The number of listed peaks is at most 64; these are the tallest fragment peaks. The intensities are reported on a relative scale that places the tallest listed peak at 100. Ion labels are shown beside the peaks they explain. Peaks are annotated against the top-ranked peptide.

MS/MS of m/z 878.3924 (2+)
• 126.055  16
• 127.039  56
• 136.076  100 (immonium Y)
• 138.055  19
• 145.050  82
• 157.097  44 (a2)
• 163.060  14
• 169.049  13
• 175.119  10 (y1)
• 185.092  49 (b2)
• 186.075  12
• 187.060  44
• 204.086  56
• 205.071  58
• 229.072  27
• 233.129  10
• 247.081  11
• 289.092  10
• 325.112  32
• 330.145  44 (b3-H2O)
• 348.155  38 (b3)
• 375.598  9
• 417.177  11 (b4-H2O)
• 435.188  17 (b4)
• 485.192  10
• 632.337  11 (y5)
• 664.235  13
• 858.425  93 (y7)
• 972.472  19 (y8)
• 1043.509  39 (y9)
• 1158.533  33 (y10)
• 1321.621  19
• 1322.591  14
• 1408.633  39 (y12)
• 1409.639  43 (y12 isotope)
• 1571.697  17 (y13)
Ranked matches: {"SPYSYDANPEEEKAR": 0.99}
Molecular formula: C75H110N20O29
Theoretical neutral mass: 1754.7748 Da
Precursor error: -2.6 ppm
Protein match: Neutral ceramidase (AFUA_1G06470, Q4WJC4)
Neutral mass: 1754.770 Da
Residues the ladder does not order: S1-P2, P9-E10, E11-A14

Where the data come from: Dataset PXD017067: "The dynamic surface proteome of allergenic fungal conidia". Sample details: material: resting conidia. Protease: trypsin. The mass spectrometer used for acquisition was Q Exactive.